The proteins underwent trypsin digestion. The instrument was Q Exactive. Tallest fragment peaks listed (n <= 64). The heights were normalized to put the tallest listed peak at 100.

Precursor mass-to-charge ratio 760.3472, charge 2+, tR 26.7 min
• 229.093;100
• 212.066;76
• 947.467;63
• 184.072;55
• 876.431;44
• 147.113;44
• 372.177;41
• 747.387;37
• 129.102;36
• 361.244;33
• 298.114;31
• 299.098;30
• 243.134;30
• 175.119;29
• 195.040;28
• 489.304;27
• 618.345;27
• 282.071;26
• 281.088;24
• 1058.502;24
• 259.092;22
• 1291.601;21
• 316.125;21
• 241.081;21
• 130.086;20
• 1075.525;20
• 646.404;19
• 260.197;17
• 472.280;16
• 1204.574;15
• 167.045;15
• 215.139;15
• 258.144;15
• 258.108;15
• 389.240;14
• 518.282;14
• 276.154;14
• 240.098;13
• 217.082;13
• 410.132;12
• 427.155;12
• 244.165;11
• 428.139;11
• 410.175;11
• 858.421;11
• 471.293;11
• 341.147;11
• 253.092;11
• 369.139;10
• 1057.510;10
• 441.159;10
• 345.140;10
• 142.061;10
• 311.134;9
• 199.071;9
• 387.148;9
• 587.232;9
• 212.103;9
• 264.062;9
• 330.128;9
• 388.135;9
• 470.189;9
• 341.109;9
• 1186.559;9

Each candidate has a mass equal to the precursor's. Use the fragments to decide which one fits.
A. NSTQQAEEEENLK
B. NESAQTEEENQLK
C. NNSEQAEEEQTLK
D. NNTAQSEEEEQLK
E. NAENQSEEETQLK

Option C.

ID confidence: 99%
Fragment ions: y(1) (147.113), y(2) (260.197), y(3) (361.244), y(4) (489.304), y(5) (618.345), y(6) (747.387), y(7) (876.431), y(8) (947.467), y(9) (1075.525), y(10) (1204.574), y(11) (1291.601), b(2) (229.093), b(3) (316.125), y(1)-H2O (129.102), y(1)-NH3 (130.086), y(4)-H2O (471.293), y(4)-NH3 (472.280), y(7)-H2O (858.421), y(9)-H2O (1057.510), y(9)-NH3 (1058.502), y(10)-H2O (1186.559), b(2)-NH3 (212.066), b(3)-H2O (298.114), b(3)-NH3 (299.098), b(4)-H2O (427.155), b(4)-NH3 (428.139), int SE-H2O (199.071), int TL (215.139), int SE (217.082), int EQ-H2O (240.098), int EE-H2O (241.081), int EQ (258.108), int EE (259.092), int AEE (330.128), int SEQ (345.140), int EEQ-H2O (369.139), int EEQ (387.148), int EEE (388.135)